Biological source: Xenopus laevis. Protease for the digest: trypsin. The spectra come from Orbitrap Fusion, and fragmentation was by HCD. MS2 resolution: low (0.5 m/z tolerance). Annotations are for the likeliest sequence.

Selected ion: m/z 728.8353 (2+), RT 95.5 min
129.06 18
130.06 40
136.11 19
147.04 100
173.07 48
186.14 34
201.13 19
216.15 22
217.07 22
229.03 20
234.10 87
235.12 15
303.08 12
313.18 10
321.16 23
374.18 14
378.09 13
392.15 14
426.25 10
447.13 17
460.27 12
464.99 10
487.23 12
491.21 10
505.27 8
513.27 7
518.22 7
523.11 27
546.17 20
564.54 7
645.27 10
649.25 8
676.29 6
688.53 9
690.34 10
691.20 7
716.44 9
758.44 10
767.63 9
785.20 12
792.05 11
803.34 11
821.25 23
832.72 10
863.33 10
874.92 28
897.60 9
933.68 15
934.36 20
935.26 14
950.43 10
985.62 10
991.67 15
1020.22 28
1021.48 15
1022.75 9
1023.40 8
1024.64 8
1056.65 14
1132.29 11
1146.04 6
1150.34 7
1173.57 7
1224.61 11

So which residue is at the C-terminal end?
Glutamine, written Q.

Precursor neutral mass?
Result 1455.656 Da; calc: (m/z − 1.00728) × 2.

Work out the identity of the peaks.
147.04 [y1 +Q], 234.10 [y2 +S], 321.16 [y3 +S], 392.15 [y4 +A], 523.11 [y5 +M], 229.03 [b2 +ID], 491.21 [b4 +FD], 821.25 [b8], 934.36 [b9 +I], 129.06 [y1-H2O], 130.06 [y1-NH3], 217.07 [y2-NH3], 303.08 [y3-H2O], 676.29 [y7-NH3], 803.34 [b8-H2O], 201.13 [a2], 649.25 [a6], 935.26 [b9 isotope]

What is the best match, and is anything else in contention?
IDFDSVSGIMASSQ - high, 99%

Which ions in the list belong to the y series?
y1, y2, y3, y4 and y5.

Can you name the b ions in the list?
b2, b4, b8 and b9.

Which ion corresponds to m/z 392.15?
Peak m/z 392.15 -> y4: the last 4 residues (ASSQ), charge 1+.

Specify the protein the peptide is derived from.
Eukaryotic translation initiation factor 3 subunit K (eif3k, Q6GNI4), residues 205 to 218; the same sequence is also encoded elsewhere (other genes: 1).